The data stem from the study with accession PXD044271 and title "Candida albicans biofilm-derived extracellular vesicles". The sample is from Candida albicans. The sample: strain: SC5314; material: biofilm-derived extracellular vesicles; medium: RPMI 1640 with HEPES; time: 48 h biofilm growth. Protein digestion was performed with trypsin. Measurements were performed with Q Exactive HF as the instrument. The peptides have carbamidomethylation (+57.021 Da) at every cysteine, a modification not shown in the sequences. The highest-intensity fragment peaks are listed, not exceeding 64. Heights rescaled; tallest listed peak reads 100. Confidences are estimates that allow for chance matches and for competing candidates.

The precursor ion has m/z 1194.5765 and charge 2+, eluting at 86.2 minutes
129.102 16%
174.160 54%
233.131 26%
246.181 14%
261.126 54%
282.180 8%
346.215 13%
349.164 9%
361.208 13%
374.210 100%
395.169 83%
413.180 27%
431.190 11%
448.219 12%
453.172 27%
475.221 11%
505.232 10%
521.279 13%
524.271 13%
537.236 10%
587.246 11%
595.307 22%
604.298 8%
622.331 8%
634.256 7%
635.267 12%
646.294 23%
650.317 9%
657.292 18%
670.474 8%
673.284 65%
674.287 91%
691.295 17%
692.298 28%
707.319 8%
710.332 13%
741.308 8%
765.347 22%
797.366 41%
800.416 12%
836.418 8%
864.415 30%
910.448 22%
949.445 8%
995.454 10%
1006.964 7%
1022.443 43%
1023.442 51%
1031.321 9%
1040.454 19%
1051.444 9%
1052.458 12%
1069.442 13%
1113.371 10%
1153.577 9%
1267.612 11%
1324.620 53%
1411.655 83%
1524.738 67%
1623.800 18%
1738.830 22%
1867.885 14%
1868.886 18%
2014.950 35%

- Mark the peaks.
  b3 374.210, y13 1411.655, y14 1524.738, b2 261.126, y12 1324.620, y7 797.366, y18 2014.950, b7 864.415, a2 233.131, y8 910.448, y5 595.307, y16 1738.830, b6 765.347, y15 1623.800, y17 iso1 1868.886, y1-H2O 129.102, y2 246.181, y17 1867.885, a3 346.215, y6 710.332, y4 524.271, b4 521.279, y3 361.208, b7-CH4SO 800.416, y11 1267.612, int. IFED 505.232, b5 650.317, a7 836.418

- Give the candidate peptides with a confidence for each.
  M(ox)LIFEDVISGDELLSDAYDVK (firm)

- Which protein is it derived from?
  Translationally-controlled tumor protein homolog (TMA19, Q5A860), residues 1 to 21.